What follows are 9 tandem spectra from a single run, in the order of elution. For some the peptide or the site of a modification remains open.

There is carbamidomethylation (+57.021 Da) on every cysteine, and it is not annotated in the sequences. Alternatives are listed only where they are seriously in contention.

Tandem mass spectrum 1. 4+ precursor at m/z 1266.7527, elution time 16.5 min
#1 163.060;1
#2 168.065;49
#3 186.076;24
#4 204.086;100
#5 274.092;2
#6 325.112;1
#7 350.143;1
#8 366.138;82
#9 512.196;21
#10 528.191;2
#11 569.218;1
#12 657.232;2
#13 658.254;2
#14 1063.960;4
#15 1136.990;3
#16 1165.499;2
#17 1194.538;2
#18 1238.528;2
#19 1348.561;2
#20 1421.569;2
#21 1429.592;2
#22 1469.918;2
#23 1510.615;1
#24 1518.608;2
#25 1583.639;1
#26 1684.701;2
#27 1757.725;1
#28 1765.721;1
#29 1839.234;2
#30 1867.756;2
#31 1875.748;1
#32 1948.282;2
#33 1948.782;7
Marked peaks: nothing assigned
Candidate: no confident match
Measured neutral mass: 5062.982 Da

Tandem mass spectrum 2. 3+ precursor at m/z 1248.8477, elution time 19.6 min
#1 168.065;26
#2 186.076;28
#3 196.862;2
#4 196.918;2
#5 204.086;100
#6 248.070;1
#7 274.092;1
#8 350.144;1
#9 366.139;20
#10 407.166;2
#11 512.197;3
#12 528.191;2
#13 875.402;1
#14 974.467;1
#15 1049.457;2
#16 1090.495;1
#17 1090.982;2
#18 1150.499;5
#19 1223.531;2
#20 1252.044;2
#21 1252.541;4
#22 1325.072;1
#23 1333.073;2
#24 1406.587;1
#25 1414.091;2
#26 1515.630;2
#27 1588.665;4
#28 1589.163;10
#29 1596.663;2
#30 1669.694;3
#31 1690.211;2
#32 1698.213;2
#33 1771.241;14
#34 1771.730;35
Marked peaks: nothing assigned
Candidate: no reliable match
Measured neutral mass: 3743.521 Da

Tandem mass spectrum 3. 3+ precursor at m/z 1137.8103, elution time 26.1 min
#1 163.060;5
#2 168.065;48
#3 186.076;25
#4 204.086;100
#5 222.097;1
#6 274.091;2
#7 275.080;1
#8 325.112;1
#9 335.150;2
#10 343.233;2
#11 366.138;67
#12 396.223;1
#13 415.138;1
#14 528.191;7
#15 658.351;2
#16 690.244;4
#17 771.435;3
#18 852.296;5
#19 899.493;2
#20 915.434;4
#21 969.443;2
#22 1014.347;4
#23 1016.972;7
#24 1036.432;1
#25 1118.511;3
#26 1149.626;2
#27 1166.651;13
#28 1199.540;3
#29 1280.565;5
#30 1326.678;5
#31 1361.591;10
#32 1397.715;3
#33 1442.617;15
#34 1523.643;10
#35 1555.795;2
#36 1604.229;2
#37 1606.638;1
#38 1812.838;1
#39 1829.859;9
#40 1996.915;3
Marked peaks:
343.233  y3 +PVK
658.351  y6 +SNN
771.435  y7 +L
899.493  y8 +Q
1166.651  y11 +PGL
1326.678  y12 +C
1397.715  y13 +A
1555.795  y15 +SA
275.080  b2 +NC
1149.626  y11-NH3
415.138  b4-H2O
168.065  HexNAc-2H2O
186.076  HexNAc-H2O
204.086  HexNAc
366.138  HexHexNAc
528.191  Hex2HexNAc
915.434  Y0 2+
1016.972  Y1 2+
1118.511  Y2 2+
1199.540  Y3 2+
1280.565  Y4 2+
1361.591  Y5 2+
1829.859  Y0
396.223  int PGLQ
Candidate: NCSAACPGLQLSNNPVK plus an N-glycan near 1582 Da; its composition is open [90%]
Measured neutral mass: 3410.409 Da

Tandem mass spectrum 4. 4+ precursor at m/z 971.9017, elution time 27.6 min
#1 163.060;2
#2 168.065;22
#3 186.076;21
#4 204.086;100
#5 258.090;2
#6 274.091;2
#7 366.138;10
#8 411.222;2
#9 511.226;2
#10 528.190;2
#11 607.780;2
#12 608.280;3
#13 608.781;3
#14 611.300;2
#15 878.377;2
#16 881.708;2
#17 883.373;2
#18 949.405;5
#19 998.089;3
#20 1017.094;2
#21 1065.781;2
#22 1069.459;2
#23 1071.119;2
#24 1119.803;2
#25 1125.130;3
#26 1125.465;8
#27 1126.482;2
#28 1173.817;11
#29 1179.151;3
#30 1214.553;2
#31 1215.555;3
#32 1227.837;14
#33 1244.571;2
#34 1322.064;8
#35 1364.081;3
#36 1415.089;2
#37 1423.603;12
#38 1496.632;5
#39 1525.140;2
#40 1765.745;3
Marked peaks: nothing assigned
Candidate: no reliable match
Measured neutral mass: 3883.578 Da

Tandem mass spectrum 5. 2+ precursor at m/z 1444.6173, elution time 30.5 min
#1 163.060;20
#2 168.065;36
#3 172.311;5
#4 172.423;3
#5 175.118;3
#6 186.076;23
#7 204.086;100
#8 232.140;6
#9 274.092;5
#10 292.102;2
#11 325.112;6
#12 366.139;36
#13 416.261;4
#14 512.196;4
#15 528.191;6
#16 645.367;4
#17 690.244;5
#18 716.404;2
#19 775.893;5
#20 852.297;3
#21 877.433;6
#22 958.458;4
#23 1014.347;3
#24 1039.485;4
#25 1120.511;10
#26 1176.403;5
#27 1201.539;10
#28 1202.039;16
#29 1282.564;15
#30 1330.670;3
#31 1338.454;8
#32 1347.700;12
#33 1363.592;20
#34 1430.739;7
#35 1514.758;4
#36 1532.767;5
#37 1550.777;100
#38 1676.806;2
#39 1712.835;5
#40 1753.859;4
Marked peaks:
175.118  y1 +R
232.140  y2 +G
416.261  y4 +AL
645.367  y6 +TQ
716.404  y7 +A
168.065  HexNAc-2H2O
186.076  HexNAc-H2O
204.086  HexNAc
366.139  HexHexNAc
528.191  Hex2HexNAc
775.893  Y1 2+
877.433  Y2 2+
958.458  Y3 2+
1039.485  Y4 2+
1120.511  Y5 2+
1347.700  Y0
1550.777  Y1
1753.859  Y2
Candidate: ALGFENATQALGR, glycosylated (about 1541 Da of glycan, composition uncertain) [90%]
Measured neutral mass: 2887.220 Da

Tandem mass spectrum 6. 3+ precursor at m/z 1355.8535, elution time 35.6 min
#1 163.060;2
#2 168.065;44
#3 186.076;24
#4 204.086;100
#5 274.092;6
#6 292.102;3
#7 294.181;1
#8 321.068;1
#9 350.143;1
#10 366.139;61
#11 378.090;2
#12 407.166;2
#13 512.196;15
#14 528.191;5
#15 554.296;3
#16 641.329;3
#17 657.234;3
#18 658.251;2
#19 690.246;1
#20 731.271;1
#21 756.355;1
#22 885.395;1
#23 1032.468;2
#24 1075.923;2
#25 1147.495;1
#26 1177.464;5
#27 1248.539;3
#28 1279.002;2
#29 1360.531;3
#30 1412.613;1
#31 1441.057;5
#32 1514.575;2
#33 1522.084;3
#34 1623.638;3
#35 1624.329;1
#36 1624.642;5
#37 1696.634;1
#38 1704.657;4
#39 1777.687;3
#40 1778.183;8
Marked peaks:
294.181  y2 +FK
554.296  y4 +PY
641.329  y5 +S
756.355  y6 +D
885.395  y7 +E
1032.468  y8 +F
1147.495  y9 +D
1248.539  y10 +T
321.068  b2 +CC
378.090  b3 +G
168.065  HexNAc-2H2O
186.076  HexNAc-H2O
204.086  HexNAc
366.139  HexHexNAc
512.196  HexHexNAcFuc
528.191  Hex2HexNAc
1075.923  Y0 2+
1177.464  Y1 2+
1279.002  Y2 2+
1441.057  Y4 2+
1522.084  Y5 2+
Candidate: CCGFTNYTDFEDSPYFK carrying about 1915 Da of N-glycan of unsettled composition [90%]
Measured neutral mass: 4064.539 Da

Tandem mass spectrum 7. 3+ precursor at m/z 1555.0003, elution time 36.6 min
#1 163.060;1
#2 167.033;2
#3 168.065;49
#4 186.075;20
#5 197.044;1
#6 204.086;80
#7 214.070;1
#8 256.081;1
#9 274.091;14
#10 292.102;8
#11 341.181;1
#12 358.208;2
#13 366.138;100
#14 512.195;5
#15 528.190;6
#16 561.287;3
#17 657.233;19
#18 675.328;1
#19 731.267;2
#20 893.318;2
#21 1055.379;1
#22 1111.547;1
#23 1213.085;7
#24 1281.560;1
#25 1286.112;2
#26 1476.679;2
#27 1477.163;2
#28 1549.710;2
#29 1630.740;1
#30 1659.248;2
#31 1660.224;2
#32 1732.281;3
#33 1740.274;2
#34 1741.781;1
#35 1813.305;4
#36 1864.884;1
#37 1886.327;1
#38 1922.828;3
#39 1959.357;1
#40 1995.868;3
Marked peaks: nothing assigned
Candidate: not identified
Measured neutral mass: 4661.979 Da

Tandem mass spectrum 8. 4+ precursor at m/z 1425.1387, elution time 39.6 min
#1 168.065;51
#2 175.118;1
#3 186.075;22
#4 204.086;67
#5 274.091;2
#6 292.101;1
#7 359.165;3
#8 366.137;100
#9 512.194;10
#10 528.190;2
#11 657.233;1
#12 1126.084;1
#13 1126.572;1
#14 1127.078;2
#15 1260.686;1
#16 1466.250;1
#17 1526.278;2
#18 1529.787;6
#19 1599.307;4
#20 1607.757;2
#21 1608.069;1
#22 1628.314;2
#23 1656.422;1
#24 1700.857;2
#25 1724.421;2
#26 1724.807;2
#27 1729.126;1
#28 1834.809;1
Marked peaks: nothing assigned
Candidate: unassigned
Measured neutral mass: 5696.526 Da

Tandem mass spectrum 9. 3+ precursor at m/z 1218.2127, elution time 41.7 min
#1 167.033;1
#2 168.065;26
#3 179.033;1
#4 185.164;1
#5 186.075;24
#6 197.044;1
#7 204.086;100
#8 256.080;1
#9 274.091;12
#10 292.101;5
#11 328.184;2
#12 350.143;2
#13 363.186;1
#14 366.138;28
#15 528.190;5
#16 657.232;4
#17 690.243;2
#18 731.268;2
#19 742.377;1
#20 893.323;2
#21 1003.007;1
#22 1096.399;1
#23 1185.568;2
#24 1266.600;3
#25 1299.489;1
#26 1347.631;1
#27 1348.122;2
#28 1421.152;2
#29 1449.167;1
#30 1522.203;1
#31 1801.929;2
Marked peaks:
363.186  y3 +TDK
328.184  b3 +VID
742.377  b6 +LWD
185.164  a2
168.065  HexNAc-2H2O
186.075  HexNAc-H2O
204.086  HexNAc
366.138  HexHexNAc
528.190  Hex2HexNAc
1003.007  Y1 2+
1185.568  Y3 2+
1266.600  Y4 2+
1347.631  Y5 2+
1801.929  Y0
1348.122  Y5 2+ isotope
Candidate: VIDLWDLAQSANLTDK plus an N-glycan near 1851 Da; its composition is open [90%]
Measured neutral mass: 3651.616 Da

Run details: The protease used was trypsin. Tandem mass spectra were obtained by HCD.